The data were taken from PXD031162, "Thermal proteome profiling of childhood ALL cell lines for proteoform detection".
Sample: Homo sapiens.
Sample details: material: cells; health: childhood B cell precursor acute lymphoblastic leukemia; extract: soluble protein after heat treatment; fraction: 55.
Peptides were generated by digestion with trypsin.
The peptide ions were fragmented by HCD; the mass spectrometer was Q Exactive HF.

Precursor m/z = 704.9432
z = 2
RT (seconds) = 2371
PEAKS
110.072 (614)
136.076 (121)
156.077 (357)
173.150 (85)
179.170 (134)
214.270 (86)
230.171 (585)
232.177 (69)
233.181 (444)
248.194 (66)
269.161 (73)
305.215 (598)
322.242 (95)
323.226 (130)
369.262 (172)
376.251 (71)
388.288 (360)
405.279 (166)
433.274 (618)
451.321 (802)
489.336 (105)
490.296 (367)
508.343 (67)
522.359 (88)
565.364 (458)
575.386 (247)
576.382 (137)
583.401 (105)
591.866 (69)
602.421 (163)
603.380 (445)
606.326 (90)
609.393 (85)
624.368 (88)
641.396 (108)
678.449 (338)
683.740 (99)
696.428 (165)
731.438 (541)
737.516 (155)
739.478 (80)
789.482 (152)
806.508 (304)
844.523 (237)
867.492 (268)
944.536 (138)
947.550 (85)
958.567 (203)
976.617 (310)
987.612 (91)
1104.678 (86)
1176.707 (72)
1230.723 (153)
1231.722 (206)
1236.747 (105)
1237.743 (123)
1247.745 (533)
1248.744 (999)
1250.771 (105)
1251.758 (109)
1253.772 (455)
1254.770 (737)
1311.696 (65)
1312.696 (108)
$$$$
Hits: {"[+304.2071]-QGIQLNK[+304.2071]": "confident"}
Mods: a TMTpro tag on the N-terminus and a TMTpro tag on K7 | Chemical formula: C50[13C]14H111N13[15N]4O17 | Calculated monoisotopic mass: 1407.8695 Da | Mass error: +1.7 ppm | Explained intensity: 39% | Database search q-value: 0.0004 | Protein match: Actin nucleation-promoting factor WAS (WAS, P42768) | Residues: 440-446 | Observed mass: 1407.872 Da | Residues whose order the peaks leave open: none
Annotated peaks: 305.215 [whole tag], 405.279 [a1+], 433.274 [b1+], 451.321 [y1+], 490.296 [b2+], 565.364 [y2+], 575.386 [a3+], 603.380 [b3+], 678.449 [y3+], 696.428 [p-NH3++], 731.438 [b4+], 789.482 [y4-NH3+], 806.508 [y4+], 844.523 [b5+], 958.567 [b6+], 976.617 [y6+]